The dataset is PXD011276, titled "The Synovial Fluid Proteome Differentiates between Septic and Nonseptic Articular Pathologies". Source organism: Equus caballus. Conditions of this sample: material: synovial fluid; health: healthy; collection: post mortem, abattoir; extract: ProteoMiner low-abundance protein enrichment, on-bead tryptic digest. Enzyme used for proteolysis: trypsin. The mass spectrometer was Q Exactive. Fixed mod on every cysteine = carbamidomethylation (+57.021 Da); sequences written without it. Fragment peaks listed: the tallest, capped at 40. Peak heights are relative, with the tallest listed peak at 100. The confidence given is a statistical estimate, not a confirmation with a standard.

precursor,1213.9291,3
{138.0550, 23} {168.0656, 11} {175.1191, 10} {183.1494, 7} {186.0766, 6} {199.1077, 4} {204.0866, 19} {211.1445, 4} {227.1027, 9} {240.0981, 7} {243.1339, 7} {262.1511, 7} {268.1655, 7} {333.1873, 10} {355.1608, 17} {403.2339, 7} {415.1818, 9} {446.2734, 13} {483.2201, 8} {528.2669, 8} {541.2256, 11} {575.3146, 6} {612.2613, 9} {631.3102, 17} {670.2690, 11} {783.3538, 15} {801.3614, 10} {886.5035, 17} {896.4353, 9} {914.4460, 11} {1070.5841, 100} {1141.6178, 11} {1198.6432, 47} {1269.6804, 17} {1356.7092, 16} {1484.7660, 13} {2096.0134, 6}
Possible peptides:
1) EGSLGDELLPLGYAEPEQQEGASAGAPSPTLELASR (probable)
Elemental formula: C156H247N41O59 | Calculated monoisotopic mass: 3638.7588 Da | Precursor error: +1.8 ppm | Backbone bonds with an ion: 15 of 35 | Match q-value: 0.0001 | Source protein: Potassium channel tetramerization domain containing 12 (KCTD12, A0A5F5PZS2) | Species: Equus caballus | Neutral mass: 3638.765 Da
Peak identities: 175.12 y1, 262.15 y2, 333.19 y3, 446.27 y4, 575.31 y5, 886.50 y8, 1070.58 y10, 1141.62 y11, 1198.64 y12, 1269.68 y13, 1356.71 y14, 1484.77 y16, 2096.01 y21, 801.36 b8, 914.45 b9, 541.23 b6-18, 670.27 b7-18, 783.35 b8-18, 896.44 b9-18, 183.15 LP-28 internal, 199.11 PT internal, 211.14 LP internal, 227.10 EP internal, 243.13 EL internal, 268.17 PLG internal, 355.16 PEQ internal, 415.18 LGDE internal, 483.22 PEQQ internal, 612.26 PEQQE internal, 631.31 PLGYAE internal